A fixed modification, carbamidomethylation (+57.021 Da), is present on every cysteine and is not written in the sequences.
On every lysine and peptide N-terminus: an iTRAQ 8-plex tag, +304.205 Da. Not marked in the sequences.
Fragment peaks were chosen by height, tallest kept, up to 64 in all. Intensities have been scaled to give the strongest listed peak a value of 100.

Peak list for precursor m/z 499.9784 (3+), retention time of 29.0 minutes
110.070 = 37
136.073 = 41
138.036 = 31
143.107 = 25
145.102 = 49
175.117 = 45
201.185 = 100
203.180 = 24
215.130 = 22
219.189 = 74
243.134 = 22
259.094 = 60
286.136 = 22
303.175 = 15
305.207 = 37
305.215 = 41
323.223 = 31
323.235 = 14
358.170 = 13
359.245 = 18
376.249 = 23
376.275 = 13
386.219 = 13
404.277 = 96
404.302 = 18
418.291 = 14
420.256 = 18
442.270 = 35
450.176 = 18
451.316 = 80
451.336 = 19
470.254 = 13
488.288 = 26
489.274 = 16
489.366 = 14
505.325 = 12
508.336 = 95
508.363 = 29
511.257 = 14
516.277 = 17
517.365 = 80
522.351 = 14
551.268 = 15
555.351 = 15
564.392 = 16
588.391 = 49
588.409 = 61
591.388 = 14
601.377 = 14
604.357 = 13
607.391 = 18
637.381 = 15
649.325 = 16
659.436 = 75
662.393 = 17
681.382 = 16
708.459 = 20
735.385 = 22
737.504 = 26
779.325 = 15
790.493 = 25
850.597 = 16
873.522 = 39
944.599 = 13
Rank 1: VIAAMTVGK (secure)
Calculated monoisotopic mass: 1496.9210 Da
Share of listed intensity explained: 33%
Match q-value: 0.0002
Annotated peaks: intact tag (305.215); b1 (404.277); y5++ (420.256); y1 (451.316); a2 (489.366); y2 (508.336); b2 (517.365); b3 (588.409); b4 (659.436); y4 (708.459); b5 (790.493); b6-H2O (873.522)

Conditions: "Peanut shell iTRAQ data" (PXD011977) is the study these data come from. In terms of species, the sample is from Arachis hypogaea. Sample details: run type: fraction series; material: shell; extract: high-pH reversed-phase peptide fraction; itraq channels: mixed treatment conditions. Protein digestion was performed with trypsin. Data were collected on TripleTOF 5600.